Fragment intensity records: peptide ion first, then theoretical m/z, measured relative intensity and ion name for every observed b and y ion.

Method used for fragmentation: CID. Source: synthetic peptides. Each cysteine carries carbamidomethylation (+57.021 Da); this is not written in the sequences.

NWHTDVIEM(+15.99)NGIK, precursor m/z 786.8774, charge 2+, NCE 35
260.197	1	y2
301.130	1	b2
317.218	1	y3
354.173	1	y6++
377.169	1	b6++
410.715	1	y7++
431.261	2	y4
438.188	11	b3
460.250	1	y8++
498.233	1	b8++
517.763	1	y9++
539.236	7	b4
568.287	1	y10++
571.750	4	b9++
578.297	7	y5
636.816	100	y11++
654.263	10	b5
657.283	7	b11++
707.339	17	y6
713.825	6	b12++
729.856	11	y12++
753.331	15	b6
820.423	20	y7
866.416	13	b7
919.492	11	y8
995.458	6	b8
1034.519	20	y9
1135.566	35	y10
1142.494	9	b9
1272.625	11	y11
1313.558	1	b11
1426.642	5	b12

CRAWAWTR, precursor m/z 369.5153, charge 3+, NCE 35
138.587	1	y2++
159.073	9	b2++
175.119	6	y1
194.592	1	b3++
231.627	36	y3++
267.145	16	y4++
276.167	36	y2
287.631	46	b4++
317.139	3	b2
323.150	83	b5++
360.185	40	y5++
388.176	9	b3
395.703	2	y6++
416.190	43	b6++
462.246	100	y3
466.713	5	b7++
473.754	1	y7++
533.283	22	y4
574.255	21	b4
645.293	28	b5
719.362	1	y5
790.399	1	y6
831.372	1	b6

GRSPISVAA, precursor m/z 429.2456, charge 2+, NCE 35
161.092	8	y2
214.130	1	b2
256.153	1	b5++
260.160	1	y3
301.162	1	b3
347.193	2	y4
349.203	8	b7++
384.722	100	b8++
398.215	1	b4
460.277	1	y5
511.299	4	b5
557.329	1	y6
598.331	3	b6
644.361	1	y7
697.399	23	b7
768.436	2	b8

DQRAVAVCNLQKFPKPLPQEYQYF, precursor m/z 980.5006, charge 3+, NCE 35
321.172	1	b6++
329.150	7	y2
400.194	6	b3
450.721	4	b8++
457.208	6	y3
471.231	7	b4
507.743	7	b9++
564.285	18	b10++
570.299	31	b5
620.271	8	y4
628.314	13	b11++
641.337	28	b6
656.832	2	y10++
692.362	11	b12++
705.359	5	y11++
740.405	71	b7
749.314	6	y5
765.896	100	b13++
778.893	11	y12++
814.422	13	b14++
842.940	7	y13++
877.373	6	y6
878.470	75	b15++
900.436	26	b8
906.970	3	y14++
926.996	51	b16++
963.512	7	y15++
974.425	1	y7
983.538	5	b17++
1014.479	26	b9
1020.533	8	y16++
1032.065	11	b18++
1087.510	5	y8
1096.094	39	b19++
1100.548	21	y17++
1127.563	40	b10
1150.083	3	y18++
1160.615	72	b20++
1184.562	58	y9
1185.601	41	y19++
1235.135	4	y20++
1242.147	90	b21++
1255.621	59	b11
1270.654	9	y21++
1306.176	51	b22++
1312.657	4	y10
1348.704	1	y22++
1383.716	19	b12
1387.708	4	b23++
1409.710	50	y11
1412.734	3	y23++
1530.785	16	b13
1556.778	26	y12
1684.873	4	y13
1755.932	1	b15
1812.932	1	y14

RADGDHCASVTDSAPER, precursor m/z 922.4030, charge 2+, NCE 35
343.172	27	b3
400.194	2	b4
401.214	3	y3
472.251	2	y4
481.233	1	y9++
515.221	78	b5
559.283	100	y5
643.265	1	b12++
652.280	3	b6
674.310	2	y6
722.299	1	b14++
775.358	2	y7
812.310	1	b7
835.347	1	b16++
844.352	1	y16++
874.427	7	y8
883.348	4	b8
961.458	3	y9
970.380	1	b9
1032.496	1	y10
1069.448	3	b10
1170.496	1	b11
1192.526	2	y11
1285.523	60	b12
1329.585	85	y12
1372.555	1	b13
1443.592	6	b14
1444.612	5	y13
1501.634	20	y14
1616.661	2	y15
1669.687	5	b16
1687.698	1	y16

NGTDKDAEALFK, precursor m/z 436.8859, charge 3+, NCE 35
147.113	7	y1
172.072	16	b2
204.136	5	y3++
239.655	23	y4++
273.119	6	b3
294.181	37	y2
304.176	9	y5++
316.138	7	b6++
339.695	10	y6++
351.656	17	b7++
388.146	8	b4
397.208	7	y7++
407.265	86	y3
416.178	34	b8++
451.696	10	b9++
461.256	8	y8++
478.302	100	y4
508.238	6	b10++
516.241	6	b5
518.769	58	y9++
569.293	100	y10++
581.772	5	b11++
597.804	99	y11++
607.345	30	y5
631.268	6	b6
678.382	6	y6
702.305	7	b7
793.409	2	y7
831.348	3	b8
902.385	1	b9
921.504	1	y8
1015.469	1	b10
1036.531	1	y9
1137.579	1	y10

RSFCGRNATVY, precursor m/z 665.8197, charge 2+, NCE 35
244.140	4	b2
281.150	14	y2
362.193	2	y6++
382.197	5	y3
382.685	51	b6++
390.704	1	y7++
391.209	31	b3
439.706	38	b7++
470.719	3	y8++
475.225	17	b8++
525.749	75	b9++
544.253	23	y9++
551.240	24	b4
567.277	13	y5
575.283	100	b10++
587.769	3	y10++
608.261	20	b5
723.378	11	y6
764.362	14	b6
780.400	15	y7
878.405	2	b7
940.431	11	y8
949.442	1	b8
1050.490	3	b9
1087.499	32	y9
1149.558	1	b10
1174.531	50	y10

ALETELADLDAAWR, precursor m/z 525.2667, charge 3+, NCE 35
175.119	6	y1
181.103	1	y2++
185.128	1	b2
216.621	1	y3++
252.140	3	y4++
309.653	6	y5++
314.171	1	b3
361.198	19	y2
366.195	6	y6++
415.219	3	b4
423.709	5	y7++
432.235	26	y3
459.227	4	y8++
503.272	23	y4
515.769	100	y9++
544.261	5	b5
580.291	3	y10++
618.299	27	y5
630.815	1	y11++
657.345	4	b6
695.336	3	y12++
728.383	2	b7
731.383	3	y6
843.409	5	b8
846.410	2	y7
917.448	1	y8
956.494	1	b9
1030.532	1	y9
1071.520	1	b10
1142.558	1	b11
1159.574	1	y10
1213.595	1	b12